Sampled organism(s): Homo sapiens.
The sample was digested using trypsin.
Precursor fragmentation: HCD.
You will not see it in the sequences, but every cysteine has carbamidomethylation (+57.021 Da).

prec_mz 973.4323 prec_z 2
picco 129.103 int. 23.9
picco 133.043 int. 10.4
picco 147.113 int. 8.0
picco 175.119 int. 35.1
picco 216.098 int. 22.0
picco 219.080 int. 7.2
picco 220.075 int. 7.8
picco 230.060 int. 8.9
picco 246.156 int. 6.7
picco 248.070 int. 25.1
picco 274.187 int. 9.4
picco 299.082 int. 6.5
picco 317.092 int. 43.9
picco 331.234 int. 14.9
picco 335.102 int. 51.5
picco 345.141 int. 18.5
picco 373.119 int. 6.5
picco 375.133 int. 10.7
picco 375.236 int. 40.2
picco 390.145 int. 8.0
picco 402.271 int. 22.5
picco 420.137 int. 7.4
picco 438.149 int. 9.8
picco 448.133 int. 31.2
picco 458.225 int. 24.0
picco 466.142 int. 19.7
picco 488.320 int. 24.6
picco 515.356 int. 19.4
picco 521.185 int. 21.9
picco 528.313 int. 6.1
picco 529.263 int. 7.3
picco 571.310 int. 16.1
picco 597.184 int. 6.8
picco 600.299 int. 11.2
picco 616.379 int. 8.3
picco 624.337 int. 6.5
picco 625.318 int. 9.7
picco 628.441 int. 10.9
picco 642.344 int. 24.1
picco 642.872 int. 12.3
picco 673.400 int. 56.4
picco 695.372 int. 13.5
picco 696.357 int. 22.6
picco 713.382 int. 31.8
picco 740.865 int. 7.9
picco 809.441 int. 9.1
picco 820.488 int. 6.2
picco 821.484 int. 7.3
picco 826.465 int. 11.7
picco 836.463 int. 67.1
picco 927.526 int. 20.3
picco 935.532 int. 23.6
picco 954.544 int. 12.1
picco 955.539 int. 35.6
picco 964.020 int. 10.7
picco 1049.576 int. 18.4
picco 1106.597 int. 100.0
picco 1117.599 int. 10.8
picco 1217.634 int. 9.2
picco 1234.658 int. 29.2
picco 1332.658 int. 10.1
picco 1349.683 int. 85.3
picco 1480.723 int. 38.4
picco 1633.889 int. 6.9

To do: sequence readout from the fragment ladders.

The precursor's neutral mass is 1944.850 Da, given m/z 973.4323 and charge 2+.

Beginning at water plus a proton (19.018), read the y ions from the C-terminus:
y1 175.119: +156.101 = R
y2 274.187: +99.068 = V
y3 375.236: +101.049 = T
y4 488.320: +113.084 = L/I
y5 616.379: +128.059 = Q
y6 673.400: +57.021 = G
y7 836.463: +163.063 = Y
y8 935.532: +99.069 = V
y9 1049.576: +114.044 = N
y10 1106.597: +57.021 = G
y11 1234.658: +128.061 = Q
y12 1349.683: +115.025 = perhaps D
y13 1480.723: +131.040 = M
Mass difference, last y ion to MH+: 465.13 = residues not identified by this step

The b ladder begins at 1.007 (a proton) and is read from the N-terminus:
b2 248.070: +247.063 = a gap consistent with C(+57.02) + S
b3 335.102: +87.032 = S
b4 466.142: +131.040 = M
b5 597.184: +131.042 = M

That gives (247.063 Da)SMM(115.025 Da)QGNVYGQLTVR; these steps do not settle the rest. I and L are not distinguished.

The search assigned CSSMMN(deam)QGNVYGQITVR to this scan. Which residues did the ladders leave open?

C(cam)S weighs 247.063, for the gap of 247.063.
N(deam) weighs 115.027, for the gap of 115.025.
Total: 1944.849 Da calculated, 1944.850 Da from the precursor.

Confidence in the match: 0.98
Annotated peaks:
y10	1106.597
y12	1349.683
y7	836.463
y6	673.400
b3	335.102
b3-H2O	317.092
y3	375.236
y13	1480.723
y1	175.119
b4-H2O	448.133
y11	1234.658
b2	248.070
y4	488.320
y8	935.532
b4	466.142
y9	1049.576
internal MN(deam)Q	375.133
a1	133.043
y12-NH3	1332.658
a4	438.149
y2	274.187
y11-NH3	1217.634
b2-H2O	230.060
y5	616.379
y13++	740.865
a2	220.075
internal SM	219.080
b5	597.184